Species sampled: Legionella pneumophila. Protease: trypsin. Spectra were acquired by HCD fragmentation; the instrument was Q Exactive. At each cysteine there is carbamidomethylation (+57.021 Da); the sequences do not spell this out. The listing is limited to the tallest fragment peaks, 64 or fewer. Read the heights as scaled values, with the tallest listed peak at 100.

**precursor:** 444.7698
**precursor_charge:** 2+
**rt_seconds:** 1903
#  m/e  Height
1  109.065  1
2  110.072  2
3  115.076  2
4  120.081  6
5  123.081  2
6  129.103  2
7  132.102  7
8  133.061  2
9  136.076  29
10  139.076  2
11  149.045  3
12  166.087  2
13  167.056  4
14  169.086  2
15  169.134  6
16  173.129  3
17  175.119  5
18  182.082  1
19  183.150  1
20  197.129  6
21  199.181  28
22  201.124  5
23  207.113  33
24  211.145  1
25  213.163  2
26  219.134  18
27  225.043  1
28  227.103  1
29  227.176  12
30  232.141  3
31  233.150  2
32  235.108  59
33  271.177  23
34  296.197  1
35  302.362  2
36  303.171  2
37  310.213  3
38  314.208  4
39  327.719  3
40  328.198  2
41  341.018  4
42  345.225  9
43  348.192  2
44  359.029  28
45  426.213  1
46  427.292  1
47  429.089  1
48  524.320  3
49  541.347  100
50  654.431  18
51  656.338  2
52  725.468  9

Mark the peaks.
y1 175.119
y2 232.141
y3 345.225
y5 541.347
y5^2 271.177
y6 654.431
y6^2 327.719
y7 725.468
b2 235.108
b3 348.192
y3-NH3 328.198
y5-NH3 524.320
a2 207.113
internal PV-CO 169.134
internal LP-CO 183.150
internal PV 197.129
internal LP 211.145
internal LPV 310.213
imm(Y) 136.076

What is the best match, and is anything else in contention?
YALPVLGR, 99%